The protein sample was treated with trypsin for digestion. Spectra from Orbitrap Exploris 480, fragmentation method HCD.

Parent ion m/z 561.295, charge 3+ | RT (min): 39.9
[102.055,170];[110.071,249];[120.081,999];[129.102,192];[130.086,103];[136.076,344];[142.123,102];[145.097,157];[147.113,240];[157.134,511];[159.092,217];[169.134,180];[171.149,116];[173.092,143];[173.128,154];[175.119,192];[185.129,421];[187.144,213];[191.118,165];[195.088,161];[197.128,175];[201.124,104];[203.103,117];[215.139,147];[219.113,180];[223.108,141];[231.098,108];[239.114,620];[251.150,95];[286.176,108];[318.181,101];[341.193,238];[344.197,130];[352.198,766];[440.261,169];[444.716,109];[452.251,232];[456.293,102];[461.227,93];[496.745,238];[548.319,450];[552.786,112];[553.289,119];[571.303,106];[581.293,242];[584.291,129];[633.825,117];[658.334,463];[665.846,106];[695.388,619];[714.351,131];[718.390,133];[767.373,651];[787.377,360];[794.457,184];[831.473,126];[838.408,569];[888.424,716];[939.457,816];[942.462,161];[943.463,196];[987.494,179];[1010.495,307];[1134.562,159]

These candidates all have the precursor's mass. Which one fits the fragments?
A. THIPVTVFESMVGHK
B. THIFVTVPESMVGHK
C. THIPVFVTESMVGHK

Which one? C, THIPVFVTESMVGHK. Matched ions (b and y): 11 for A, 9 for B and 16 for C.

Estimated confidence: firm
What each peak is:
ion	m/z
imm. E	102.055
imm. H	110.071
imm. F	120.081
y1-H2O	129.102
y1-NH3	130.086
y1	147.113
internal-PV-CO	169.134
internal-VT-CO	173.128
internal-GH	195.088
internal-PV	197.128
internal-VT	201.124
internal-TE-CO	203.103
internal-TE	231.098
b2	239.114
internal-HI	251.150
y3	341.193
internal-PVF	344.197
b3	352.198
y4	440.261
y8(2+)	444.716
b5	548.319
y5	571.303
y6	658.334
y12(2+)	665.846
b6	695.388
y7	787.377
b7	794.457
y8	888.424
y9	987.494
y10	1134.562
Likely also present: LATAWEGFTK/2 at m/z 562.29, with b2 185.129, b3 286.176, y4 452.251, y5 581.293, y6 767.373, y7 838.408, y8 939.457, y9 1010.495